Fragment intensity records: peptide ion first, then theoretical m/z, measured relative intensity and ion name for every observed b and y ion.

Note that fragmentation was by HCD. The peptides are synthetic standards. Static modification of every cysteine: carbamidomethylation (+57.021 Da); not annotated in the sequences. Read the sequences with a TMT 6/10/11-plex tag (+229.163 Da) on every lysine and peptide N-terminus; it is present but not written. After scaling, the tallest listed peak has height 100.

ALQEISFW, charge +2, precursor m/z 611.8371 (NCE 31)
- 205.097 | 66 <y1>
- 352.166 | 29 <y2>
- 414.291 | 18 <b2>
- 542.350 | 33 <b3>
- 671.393 | 100 <b4>
- 784.477 | 54 <b5>
- 871.509 | 88 <b6>
- 1018.577 | 20 <b7>

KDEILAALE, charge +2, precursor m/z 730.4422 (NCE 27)
- 148.060 | 2 <y1>
- 261.145 | 7 <y2>
- 332.182 | 1 <y3>
- 403.219 | 1 <y4>
- 472.794 | 5 <b4++>
- 529.337 | 17 <b5++>
- 564.855 | 39 <b6++>
- 600.374 | 100 <b7++>
- 656.916 | 77 <b8++>
- 702.455 | 3 <b2>
- 944.582 | 2 <b4>
- 1057.666 | 2 <b5>
- 1128.703 | 2 <b6>
- 1199.740 | 3 <b7>

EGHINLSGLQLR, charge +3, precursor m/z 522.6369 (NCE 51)
- 175.119 | 28 <y1>
- 277.150 | 18 <b3++>
- 288.203 | 6 <y2>
- 333.692 | 2 <b4++>
- 359.213 | 54 <b1>
- 390.714 | 6 <b5++>
- 416.234 | 100 <b2>
- 529.346 | 2 <y4>
- 553.293 | 68 <b3>
- 586.367 | 8 <y5>
- 666.377 | 3 <b4>
- 673.399 | 16 <y6>
- 780.420 | 1 <b5>
- 786.483 | 5 <y7>
- 900.526 | 5 <y8>

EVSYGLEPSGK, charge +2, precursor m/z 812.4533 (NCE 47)
- 359.213 | 100 <b1>
- 376.276 | 9 <y1>
- 433.297 | 11 <y2>
- 458.281 | 27 <b2>
- 520.329 | 7 <y3>
- 545.313 | 23 <b3>
- 617.382 | 21 <y4>
- 708.377 | 7 <b4>
- 746.425 | 2 <y5>
- 765.398 | 18 <b5>
- 878.482 | 2 <b6>

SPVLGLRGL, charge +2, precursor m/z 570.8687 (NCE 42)
- 132.102 | 9 <y1>
- 189.123 | 15 <y2>
- 317.202 | 100 <b1>
- 345.224 | 13 <y3>
- 412.771 | 1 <y8++>
- 414.255 | 4 <b2>
- 458.309 | 4 <y4>
- 476.811 | 24 <b7++>
- 505.321 | 6 <b8++>
- 513.323 | 75 <b3>
- 515.330 | 19 <y5>
- 626.407 | 32 <b4>
- 628.414 | 18 <y6>
- 683.429 | 64 <b5>
- 727.482 | 8 <y7>
- 796.513 | 13 <b6>
- 824.535 | 65 <y8>

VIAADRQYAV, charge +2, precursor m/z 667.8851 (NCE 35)
- 118.086 | 5 <y1>
- 189.123 | 15 <y2>
- 329.239 | 100 <b1>
- 352.187 | 3 <y3>
- 428.266 | 55 <b6++>
- 442.323 | 42 <b2>
- 480.245 | 2 <y4>
- 492.295 | 15 <b7++>
- 513.360 | 36 <b3>
- 573.827 | 23 <b8++>
- 584.397 | 33 <b4>
- 609.346 | 31 <b9++>
- 636.346 | 67 <y5>
- 699.424 | 55 <b5>
- 751.373 | 5 <y6>
- 822.410 | 10 <y7>
- 855.525 | 6 <b6>
- 893.448 | 27 <y8>
- 983.584 | 1 <b7>
- 1006.532 | 55 <y9>

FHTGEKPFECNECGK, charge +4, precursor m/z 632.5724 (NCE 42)
- 188.642 | 1 <y1++>
- 217.152 | 2 <y2++>
- 257.652 | 26 <b2++>
- 297.168 | 8 <y3++>
- 308.176 | 15 <b3++>
- 336.687 | 14 <b4++>
- 376.276 | 29 <y1>
- 377.239 | 36 <b1>
- 386.894 | 33 <b6+++>
- 401.208 | 16 <b5++>
- 419.245 | 8 <b7+++>
- 433.297 | 100 <y2>
- 468.268 | 4 <b8+++>
- 511.282 | 3 <b9+++>
- 514.298 | 21 <b2>
- 564.625 | 1 <b10+++>
- 579.837 | 46 <b6++>
- 593.328 | 36 <y3>
- 615.345 | 3 <b3>
- 628.364 | 2 <b7++>
- 672.367 | 3 <b4>
- 701.898 | 6 <b8++>
- 722.370 | 7 <y4>
- 766.419 | 9 <b9++>
- 801.409 | 11 <b5>
- 836.413 | 3 <y5>
- 846.434 | 1 <b10++>
- 903.456 | 3 <b11++>

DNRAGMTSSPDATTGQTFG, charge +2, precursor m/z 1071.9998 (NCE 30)
- 223.108 | 11 <y2>
- 324.155 | 9 <y3>
- 345.197 | 57 <b1>
- 452.214 | 3 <y4>
- 575.280 | 6 <b9++>
- 610.283 | 3 <y6>
- 615.341 | 6 <b3>
- 681.319 | 100 <b11++>
- 716.838 | 17 <b12++>
- 767.362 | 17 <b13++>
- 782.368 | 6 <y8>
- 817.886 | 11 <b14++>
- 846.396 | 20 <b15++>
- 874.440 | 9 <b6>
- 910.426 | 46 <b16++>
- 960.950 | 23 <b17++>
- 975.488 | 3 <b7>
- 994.448 | 6 <y10>
- 1034.484 | 11 <b18++>
- 1149.552 | 14 <b9>
- 1361.632 | 17 <b11>
- 1432.669 | 3 <b12>
- 1533.716 | 6 <b13>
- 1798.802 | 6 <y18>

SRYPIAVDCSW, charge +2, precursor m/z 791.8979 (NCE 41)
- 205.097 | 36 <y1>
- 292.129 | 29 <y2>
- 317.202 | 12 <b1>
- 423.755 | 32 <b5++>
- 452.160 | 4 <y3>
- 459.274 | 51 <b6++>
- 473.303 | 38 <b2>
- 508.808 | 14 <b7++>
- 566.322 | 100 <b8++>
- 636.367 | 10 <b3>
- 646.337 | 6 <b9++>
- 733.419 | 8 <b4>
- 846.503 | 21 <b5>
- 917.541 | 36 <b6>
- 1016.609 | 10 <b7>
- 1131.636 | 51 <b8>

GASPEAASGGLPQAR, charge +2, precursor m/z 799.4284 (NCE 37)
- 175.119 | 54 <y1>
- 246.156 | 10 <y2>
- 287.192 | 37 <b1>
- 358.229 | 71 <b2>
- 374.215 | 3 <y3>
- 445.261 | 100 <b3>
- 471.267 | 44 <y4>
- 542.314 | 2 <b4>
- 577.302 | 2 <y12++>
- 584.352 | 5 <y5>
- 641.373 | 8 <y6>
- 656.336 | 2 <y14++>
- 671.356 | 45 <b5>
- 698.394 | 16 <y7>
- 742.393 | 37 <b6>
- 785.426 | 32 <y8>
- 813.430 | 27 <b7>
- 856.464 | 27 <y9>
- 900.462 | 14 <b8>
- 927.501 | 51 <y10>
- 957.484 | 9 <b9>
- 1014.505 | 65 <b10>
- 1056.543 | 11 <y11>
- 1127.589 | 54 <b11>
- 1153.596 | 90 <y12>
- 1224.642 | 1 <b12>
- 1240.628 | 34 <y13>
- 1311.665 | 14 <y14>
- 1352.701 | 6 <b13>

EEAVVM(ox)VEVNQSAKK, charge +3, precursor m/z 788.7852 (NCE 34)
- 359.213 | 36 <b1>
- 367.270 | 6 <y2++>
- 376.276 | 39 <y1>
- 402.789 | 13 <y3++>
- 446.305 | 18 <y4++>
- 488.255 | 44 <b2>
- 510.334 | 20 <y5++>
- 559.292 | 60 <b3>
- 567.356 | 38 <y6++>
- 616.890 | 38 <y7++>
- 658.361 | 100 <b4>
- 681.411 | 21 <y8++>
- 730.945 | 17 <y9++>
- 733.534 | 17 <y2>
- 757.429 | 82 <b5>
- 804.571 | 16 <y3>
- 853.997 | 4 <y11++>
- 891.603 | 29 <y4>
- 903.532 | 3 <y12++>
- 904.465 | 19 <b6>
- 1003.533 | 6 <b7>
- 1019.661 | 10 <y5>
- 1132.576 | 4 <b8>
- 1133.704 | 21 <y6>
- 1232.773 | 7 <y7>
- 1361.815 | 4 <y8>

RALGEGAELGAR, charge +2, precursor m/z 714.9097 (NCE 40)
- 175.119 | 100 <y1>
- 246.156 | 7 <y2>
- 303.178 | 12 <y3>
- 386.271 | 36 <b1>
- 407.243 | 11 <b6++>
- 416.262 | 72 <y4>
- 442.761 | 15 <b7++>
- 457.308 | 7 <b2>
- 507.283 | 71 <b8++>
- 545.304 | 5 <y5>
- 563.825 | 17 <b9++>
- 570.393 | 3 <b3>
- 592.335 | 31 <b10++>
- 616.341 | 4 <y6>
- 627.414 | 3 <b4>
- 627.854 | 16 <b11++>
- 673.363 | 43 <y7>
- 756.457 | 19 <b5>
- 802.405 | 6 <y8>
- 813.478 | 8 <b6>
- 859.427 | 31 <y9>
- 884.515 | 15 <b7>
- 972.511 | 25 <y10>
- 1013.558 | 52 <b8>
- 1043.548 | 68 <y11>
- 1126.642 | 6 <b9>
- 1183.663 | 16 <b10>

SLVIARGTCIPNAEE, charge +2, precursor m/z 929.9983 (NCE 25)
- 277.103 | 1 <y2>
- 317.202 | 8 <b1>
- 348.140 | 1 <y3>
- 430.286 | 10 <b2>
- 529.355 | 15 <b3>
- 559.236 | 97 <y5>
- 594.342 | 5 <b9++>
- 642.439 | 10 <b4>
- 650.884 | 31 <b10++>
- 672.320 | 8 <y6>
- 699.410 | 8 <b11++>
- 713.476 | 4 <b5>
- 756.432 | 28 <b12++>
- 791.951 | 44 <b13++>
- 832.351 | 3 <y7>
- 856.472 | 100 <b14++>
- 869.577 | 8 <b6>
- 990.420 | 3 <y9>
- 1027.646 | 4 <b8>
- 1146.521 | 4 <y10>
- 1187.677 | 4 <b9>
- 1217.558 | 5 <y11>
- 1300.761 | 37 <b10>
- 1330.642 | 5 <y12>
- 1429.710 | 4 <y13>

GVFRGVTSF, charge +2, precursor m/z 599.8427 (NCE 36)
- 166.086 | 68 <y1>
- 253.118 | 64 <y2>
- 287.192 | 26 <b1>
- 345.218 | 40 <b4++>
- 354.166 | 13 <y3>
- 373.729 | 11 <b5++>
- 386.260 | 45 <b2>
- 423.263 | 13 <b6++>
- 473.787 | 30 <b7++>
- 517.303 | 100 <b8++>
- 533.328 | 51 <b3>
- 666.357 | 9 <y6>
- 689.430 | 6 <b4>
- 813.425 | 21 <y7>
- 912.494 | 19 <y8>